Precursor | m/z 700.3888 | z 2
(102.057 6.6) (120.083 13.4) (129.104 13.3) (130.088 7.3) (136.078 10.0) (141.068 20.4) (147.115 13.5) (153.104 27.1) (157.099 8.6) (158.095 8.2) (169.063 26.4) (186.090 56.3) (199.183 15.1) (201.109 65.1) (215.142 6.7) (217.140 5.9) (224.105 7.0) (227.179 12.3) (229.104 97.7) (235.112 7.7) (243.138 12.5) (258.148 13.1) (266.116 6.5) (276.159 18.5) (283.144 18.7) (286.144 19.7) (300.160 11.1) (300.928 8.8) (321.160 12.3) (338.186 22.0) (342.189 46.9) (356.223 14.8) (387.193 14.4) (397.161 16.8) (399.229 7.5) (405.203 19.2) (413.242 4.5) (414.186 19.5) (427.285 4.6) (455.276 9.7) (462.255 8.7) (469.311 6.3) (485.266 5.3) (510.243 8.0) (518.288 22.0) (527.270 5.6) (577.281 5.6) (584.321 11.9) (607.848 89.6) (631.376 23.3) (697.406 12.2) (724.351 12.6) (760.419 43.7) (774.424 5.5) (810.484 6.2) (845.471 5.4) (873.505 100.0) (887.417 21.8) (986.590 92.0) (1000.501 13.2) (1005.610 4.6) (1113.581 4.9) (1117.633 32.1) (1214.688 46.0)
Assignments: {"147.115": "y1", "276.159": "y2", "405.203": "y3", "518.288": "y4", "631.376": "y5", "760.419": "y6", "873.505": "y7", "986.590": "y8", "1117.633": "y9", "1214.688": "y10", "607.848": "y10++", "186.090": "b2", "283.144": "b3", "414.186": "b4", "527.270": "b5", "129.104": "y1-H2O", "130.088": "y1-NH3", "258.148": "y2-H2O", "387.193": "y3-H2O", "169.063": "b2-NH3", "266.116": "b3-NH3", "397.161": "b4-NH3", "510.243": "b5-NH3", "158.095": "a2", "199.183": "internal II-CO", "201.109": "internal PM-CO", "215.142": "internal IE-CO", "227.179": "internal II", "229.104": "internal PM", "243.138": "internal IE", "342.189": "internal PMI", "356.223": "internal IIE", "455.276": "internal PMII", "469.311": "internal IIEL", "485.266": "internal ELLE", "584.321": "internal PMIIE", "697.406": "internal PMIIEL", "102.057": "imm E"}
Rank 1: ANPMIIELLEEK
Probability correct: 99%
Calculated mass: 1398.7429 Da
Precursor mass error: +14.4 ppm
Intensity explained: 79%
Bonds covered: 10 of 11
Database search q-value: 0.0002
Organism: Brochothrix thermosphacta
Precursor neutral mass: 1398.763 Da

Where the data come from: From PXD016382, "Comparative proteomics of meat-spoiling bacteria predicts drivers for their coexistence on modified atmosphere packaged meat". Experimental condition: material: bacterial cells; medium: meat simulation medium; time: exponential growth phase. The digesting enzyme was trypsin. Spectra were recorded on Q Exactive HF-X using HCD fragmentation.